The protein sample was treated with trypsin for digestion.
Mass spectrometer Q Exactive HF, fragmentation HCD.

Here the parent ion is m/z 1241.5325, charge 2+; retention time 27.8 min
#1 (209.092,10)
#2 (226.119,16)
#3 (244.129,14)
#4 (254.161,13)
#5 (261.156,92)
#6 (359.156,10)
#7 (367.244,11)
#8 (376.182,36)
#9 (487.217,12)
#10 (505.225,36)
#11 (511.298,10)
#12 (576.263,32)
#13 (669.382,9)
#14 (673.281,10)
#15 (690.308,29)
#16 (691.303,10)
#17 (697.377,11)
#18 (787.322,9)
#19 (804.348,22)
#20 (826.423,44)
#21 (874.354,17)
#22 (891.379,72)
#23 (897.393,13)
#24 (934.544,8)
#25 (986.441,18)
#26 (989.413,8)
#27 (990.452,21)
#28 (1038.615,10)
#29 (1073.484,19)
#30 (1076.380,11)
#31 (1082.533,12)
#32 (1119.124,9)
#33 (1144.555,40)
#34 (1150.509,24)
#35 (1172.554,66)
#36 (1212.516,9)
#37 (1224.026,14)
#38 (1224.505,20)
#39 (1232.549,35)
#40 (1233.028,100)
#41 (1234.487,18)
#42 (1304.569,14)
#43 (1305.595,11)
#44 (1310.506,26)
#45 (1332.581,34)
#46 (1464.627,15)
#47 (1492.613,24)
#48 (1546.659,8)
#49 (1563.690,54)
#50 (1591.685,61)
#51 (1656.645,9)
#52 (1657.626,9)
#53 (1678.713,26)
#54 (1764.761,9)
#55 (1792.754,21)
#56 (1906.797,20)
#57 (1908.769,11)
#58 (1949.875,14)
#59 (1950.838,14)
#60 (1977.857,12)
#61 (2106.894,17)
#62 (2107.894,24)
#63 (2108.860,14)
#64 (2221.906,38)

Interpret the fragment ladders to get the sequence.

The precursor has m/z 1241.5325 and charge 2+, which gives a neutral mass of 2481.050 Da.

y ladder from the C-terminus, baseline water + proton = 19.018:
y2 261.156: +242.138 = maybe E + L/I, or K + N; order not shown
y3 376.182: +115.026 = D
y4 505.225: +129.043 = E
y5 576.263: +71.038 = A
y6 690.308: +114.045 = N
y7 804.348: +114.040 = N
y8 891.379: +87.031 = S
y9 990.452: +99.073 = V
y11 1310.506: +320.054 = maybe C(+57.02) + C(+57.02)
y(n) 1656.645: +346.139 = residues left unassigned
Last y -> MH+ (whole peptide): 825.41 = residues left unassigned

Beginning at a proton (1.007), read the b ions from the N-terminus:
b2 254.161: +253.154 = maybe P + R; order not shown
b3 367.244: +113.083 = L/I
b5 511.298: +144.054 = maybe G + S; order not shown
b6 697.377: +186.079 = W
b7 826.423: +129.046 = E
b9 1073.484: +247.061 = maybe C(+57.02) + S; order not shown
b10 1172.554: +99.070 = V
b11 1332.581: +160.027 = C(+57.02)
b12 1492.613: +160.032 = C(+57.02)
b13 1591.685: +99.072 = V
b14 1678.713: +87.028 = S
b15 1792.754: +114.041 = N
b16 1906.797: +114.043 = N
b18 2106.894: +200.097 = maybe A + E, or L/I + S, or T + V; order not shown
b19 2221.906: +115.012 = D
Gap between the last b ion and the whole peptide (MH+, less water): 242.14 = maybe E + L/I, or K + N; order not shown

From these steps alone: [253.154 Da]L[144.054 Da]WE[247.061 Da]VC[+57.0215]C[+57.0215]VSNNAED[242.138 Da]. Any L could be I.

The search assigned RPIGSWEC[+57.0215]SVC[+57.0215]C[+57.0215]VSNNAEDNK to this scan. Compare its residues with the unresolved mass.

RP accounts for the 253.154 gap (calc. 253.154).
GS accounts for the 144.054 gap (calc. 144.053).
C[+57.0215]S accounts for the 247.061 gap (calc. 247.063).
NK accounts for the 242.138 gap (calc. 242.138).
Peptide mass: 2481.047 Da (calculated).

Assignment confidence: 99%
Labelled peaks: 1233.03 is prec-NH3 2+; 261.16 is y(2); 891.38 is y(8); 1172.55 is b(10); 1591.69 is b(13); 1563.69 is a(13); 826.42 is b(7); 1144.56 is a(10); 2221.91 is b(19); 505.23 is y(4); 376.18 is y(3); 1332.58 is b(11); 576.26 is y(5); 690.31 is y(6); 1678.71 is b(14); 1310.51 is y(11); 2107.89 is b(18) isotope; 1492.61 is b(12); 804.35 is y(7); 1792.75 is b(15); 990.45 is y(9); 1906.80 is b(16); 1073.48 is b(9); 2106.89 is b(18); 874.35 is y(8)-NH3; 244.13 is y(2)-NH3; 254.16 is b(2); 487.22 is y(4)-H2O; 697.38 is b(6); 367.24 is b(3); 673.28 is y(6)-NH3; 511.30 is b(5); 359.16 is y(3)-NH3; 787.32 is y(7)-NH3; 1764.76 is a(15); 1656.65 is y(14); 669.38 is a(6); 989.41 is b(17) 2+